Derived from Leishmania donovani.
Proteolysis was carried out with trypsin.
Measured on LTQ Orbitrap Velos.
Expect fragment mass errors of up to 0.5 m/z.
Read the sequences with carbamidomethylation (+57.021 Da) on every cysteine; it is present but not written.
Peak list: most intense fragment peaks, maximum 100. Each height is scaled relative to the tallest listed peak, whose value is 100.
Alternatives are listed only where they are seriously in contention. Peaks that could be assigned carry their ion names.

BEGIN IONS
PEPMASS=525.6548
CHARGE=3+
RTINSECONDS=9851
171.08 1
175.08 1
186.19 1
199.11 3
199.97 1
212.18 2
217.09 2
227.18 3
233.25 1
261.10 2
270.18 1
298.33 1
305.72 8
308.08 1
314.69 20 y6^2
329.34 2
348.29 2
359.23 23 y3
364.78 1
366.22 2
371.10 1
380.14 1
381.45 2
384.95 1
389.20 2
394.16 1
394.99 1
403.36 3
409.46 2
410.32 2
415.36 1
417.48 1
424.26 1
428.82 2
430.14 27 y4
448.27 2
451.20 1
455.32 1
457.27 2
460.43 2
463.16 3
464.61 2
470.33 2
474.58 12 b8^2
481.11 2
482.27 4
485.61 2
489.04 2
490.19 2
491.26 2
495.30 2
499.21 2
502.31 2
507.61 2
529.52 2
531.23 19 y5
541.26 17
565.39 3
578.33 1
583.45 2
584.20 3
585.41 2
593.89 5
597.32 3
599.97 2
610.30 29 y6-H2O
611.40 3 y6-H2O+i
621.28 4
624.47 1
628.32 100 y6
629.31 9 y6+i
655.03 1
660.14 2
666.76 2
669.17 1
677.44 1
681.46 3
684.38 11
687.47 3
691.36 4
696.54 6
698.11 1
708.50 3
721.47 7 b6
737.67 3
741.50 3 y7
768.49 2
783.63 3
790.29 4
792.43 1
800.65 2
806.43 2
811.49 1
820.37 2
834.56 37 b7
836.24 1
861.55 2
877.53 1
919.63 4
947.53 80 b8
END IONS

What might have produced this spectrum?
LPHLLFLLPTAPSR
ID confidence: 0.99

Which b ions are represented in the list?
b6, b7 and b8.

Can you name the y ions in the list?
y3, y4, y5, y6 and y7.

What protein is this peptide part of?
Lysophospholipase, putative (CGC20_12320, A0A3S7WYH3), residues 93 to 106.